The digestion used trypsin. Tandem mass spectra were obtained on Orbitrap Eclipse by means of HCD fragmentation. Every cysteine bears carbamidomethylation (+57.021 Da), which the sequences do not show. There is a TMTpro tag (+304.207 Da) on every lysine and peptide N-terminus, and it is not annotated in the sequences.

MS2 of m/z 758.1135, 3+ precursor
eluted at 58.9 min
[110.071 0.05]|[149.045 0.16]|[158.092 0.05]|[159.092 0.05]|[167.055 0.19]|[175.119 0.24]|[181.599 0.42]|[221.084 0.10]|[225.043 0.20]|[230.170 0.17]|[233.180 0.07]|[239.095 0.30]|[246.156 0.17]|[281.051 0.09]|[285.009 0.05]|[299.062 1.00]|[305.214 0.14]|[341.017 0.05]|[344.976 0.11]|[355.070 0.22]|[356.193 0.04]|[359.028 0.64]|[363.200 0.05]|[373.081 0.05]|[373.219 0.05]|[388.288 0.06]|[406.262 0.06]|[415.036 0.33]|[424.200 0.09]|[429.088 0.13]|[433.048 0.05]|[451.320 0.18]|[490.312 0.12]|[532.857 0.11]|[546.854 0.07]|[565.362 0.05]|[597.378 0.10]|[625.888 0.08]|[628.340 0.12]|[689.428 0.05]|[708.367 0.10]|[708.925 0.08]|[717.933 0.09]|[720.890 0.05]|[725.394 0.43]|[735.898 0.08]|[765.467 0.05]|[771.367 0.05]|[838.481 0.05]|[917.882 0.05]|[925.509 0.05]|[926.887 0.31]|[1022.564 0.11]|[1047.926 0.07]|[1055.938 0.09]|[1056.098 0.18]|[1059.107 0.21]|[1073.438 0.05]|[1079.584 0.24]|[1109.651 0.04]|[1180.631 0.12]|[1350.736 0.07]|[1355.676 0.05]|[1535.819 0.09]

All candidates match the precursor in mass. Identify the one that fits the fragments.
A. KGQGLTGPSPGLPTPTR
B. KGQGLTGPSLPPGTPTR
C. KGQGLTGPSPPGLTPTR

(B)

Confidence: 99%
Peak identities: y_7 725.39, y_11 1079.58, y_1 175.12, tag ion 305.21, y_6 628.34, y_12 1180.63, b_4++ 490.31, y_10 1022.56, b_6++ 597.38, y_7-NH3 708.37, b_9++ 717.93, y_16 1535.82, b_7++ 625.89, b_9-H2O++ 708.93, b_5++ 546.85, y_14 1350.74, y_8 838.48, y_3 373.22, b_10-H2O++ 765.47, y_1-NH3 158.09, y_9 925.51, y_7++ 363.20, y_3-NH3 356.19